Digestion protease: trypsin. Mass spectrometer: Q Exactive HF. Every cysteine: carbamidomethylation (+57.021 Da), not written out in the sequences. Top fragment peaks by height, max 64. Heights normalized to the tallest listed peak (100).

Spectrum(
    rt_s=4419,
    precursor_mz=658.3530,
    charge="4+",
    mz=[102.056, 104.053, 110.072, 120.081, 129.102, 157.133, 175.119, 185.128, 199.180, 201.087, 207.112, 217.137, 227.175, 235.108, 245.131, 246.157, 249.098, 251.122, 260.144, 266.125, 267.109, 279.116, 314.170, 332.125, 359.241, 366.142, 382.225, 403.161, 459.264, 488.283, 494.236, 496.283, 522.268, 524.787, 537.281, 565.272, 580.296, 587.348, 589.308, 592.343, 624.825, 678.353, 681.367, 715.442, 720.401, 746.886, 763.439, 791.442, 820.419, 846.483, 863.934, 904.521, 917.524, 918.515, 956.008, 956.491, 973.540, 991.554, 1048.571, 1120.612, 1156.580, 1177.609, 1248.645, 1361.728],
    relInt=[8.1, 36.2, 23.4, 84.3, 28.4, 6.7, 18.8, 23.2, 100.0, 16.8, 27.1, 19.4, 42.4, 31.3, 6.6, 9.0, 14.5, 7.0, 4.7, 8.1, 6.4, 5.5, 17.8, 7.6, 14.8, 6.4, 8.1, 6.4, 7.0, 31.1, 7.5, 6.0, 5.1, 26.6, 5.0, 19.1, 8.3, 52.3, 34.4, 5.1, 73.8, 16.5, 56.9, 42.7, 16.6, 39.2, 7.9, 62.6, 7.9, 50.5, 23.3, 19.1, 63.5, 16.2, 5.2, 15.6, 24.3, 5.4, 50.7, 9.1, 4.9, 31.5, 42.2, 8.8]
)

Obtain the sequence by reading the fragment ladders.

The precursor is at m/z 658.3530, its charge is 4+, and its neutral mass is 2629.383 Da.

For the y series, read from the C-terminus and start from water plus a proton (19.018):
y1 175.119: +156.101 = R
y2 246.157: +71.038 = A
y3 359.241: +113.084 = L/I
y4 488.283: +129.042 = E
y5 587.348: +99.065 = V
y6 715.442: +128.094 = K
y7 846.483: +131.041 = M
y8 917.524: +71.041 = A
y9 1048.571: +131.047 = M
y10 1177.609: +129.038 = E
y11 1248.645: +71.036 = A
y12 1361.728: +113.083 = L/I
Last y -> MH+ (whole peptide): 1268.66 = an open gap

For the b series, read from the N-terminus and start from a proton (1.007):
b2 227.175: +226.168 = possibly L/I + L/I
b 592.343: +365.168 = an open gap
b 720.401: +128.058 = Q
b 791.442: +71.041 = A
b 904.521: +113.079 = L/I
b 991.554: +87.033 = S

Across the two ladders, b 991.554 to the complement of y 1361.728: 278.12 = a gap, perhaps F + M

Reading, N- to C-terminus: [226.168][365.168]QALS[278.12]LAEMAMKVELAR (unresolved stretches are given as masses). Read L as L or I.

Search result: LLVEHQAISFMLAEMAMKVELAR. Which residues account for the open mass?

226.168: LL, 226.168 by calculation
365.168: VEH, 365.170 by calculation
278.12: FM, 278.109 by calculation
The peptide's calculated mass is 2629.379 Da.

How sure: near certain, 99%
Marked peaks: 199.180 (a_2) | 120.081 (imm. F) | 624.825 (y_11++) | 917.524 (y_8) | 791.442 (b_7) | 681.367 (y_12++) | 587.348 (y_5) | 1048.571 (y_9) | 846.483 (y_7) | 715.442 (y_6) | 227.175 (b_2) | 1248.645 (y_11) | 746.886 (y_13++) | 104.053 (imm. M) | 589.308 (y_10++) | 1177.609 (y_10) | 235.108 (internal SF) | 488.283 (y_4) | 207.112 (internal SF-CO) | 524.787 (y_9++) | 973.540 (b_9-H2O) | 110.072 (imm. H) | 863.934 (y_15++) | 185.128 (internal AI) | 217.137 (internal ML-CO) | 904.521 (b_8) | 175.119 (y_1) | 314.170 (internal LAE) | 201.087 (internal AE) | 720.401 (b_6) | 359.241 (y_3) | 249.098 (internal EH-H2O) | 1120.612 (b_10-H2O) | 246.157 (y_2) | 1361.728 (y_12) | 580.296 (y_10-H2O++) | 266.125 (internal HQ) | 102.056 (imm. E) | 820.419 (y_14++) | 332.125 (internal AEM) | 494.236 (internal VEHQ) | 459.264 (y_8++) | 251.122 (internal FM-CO) | 157.133 (internal AI-CO) | 245.131 (internal ML) | 267.109 (internal EH) | 496.283 (b_9++) | 279.116 (internal FM) | 991.554 (b_9) | 956.008 (y_17++) | 592.343 (b_5) | 260.144 (internal MK)